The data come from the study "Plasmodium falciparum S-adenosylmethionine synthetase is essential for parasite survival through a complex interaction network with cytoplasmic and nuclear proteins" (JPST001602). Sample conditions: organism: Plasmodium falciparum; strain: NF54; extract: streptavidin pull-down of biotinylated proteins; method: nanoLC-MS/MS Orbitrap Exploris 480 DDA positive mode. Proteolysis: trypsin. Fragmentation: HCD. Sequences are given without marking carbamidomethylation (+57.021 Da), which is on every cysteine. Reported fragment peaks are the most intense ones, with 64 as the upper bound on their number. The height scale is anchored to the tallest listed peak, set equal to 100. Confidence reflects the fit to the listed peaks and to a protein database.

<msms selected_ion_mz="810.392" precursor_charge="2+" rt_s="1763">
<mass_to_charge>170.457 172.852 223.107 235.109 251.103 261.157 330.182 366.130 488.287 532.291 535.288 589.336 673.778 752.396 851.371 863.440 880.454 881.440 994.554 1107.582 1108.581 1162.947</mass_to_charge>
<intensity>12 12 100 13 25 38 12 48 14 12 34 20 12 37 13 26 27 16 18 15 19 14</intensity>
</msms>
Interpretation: SYDFNIQYTNINK
Est. probability: 99%
Modifications: none; Formula: C73H106N18O24; Monoisotopic mass: 1618.7627 Da; Matched intensity: 64%; Bonds covered: 8 of 12; Observed mass: 1618.769 Da; Order not shown by the fragments: S1-Y2, N5-I6, N10-I11, N12-K13
Fragment matches: y2+ (261.16), y4+ (488.29), y5+ (589.34), y6+ (752.40), y7+ (880.45), y9+ (1107.58), b2+ (251.10), b3+ (366.13), a2+ (223.11), y9+ isotope (1108.58)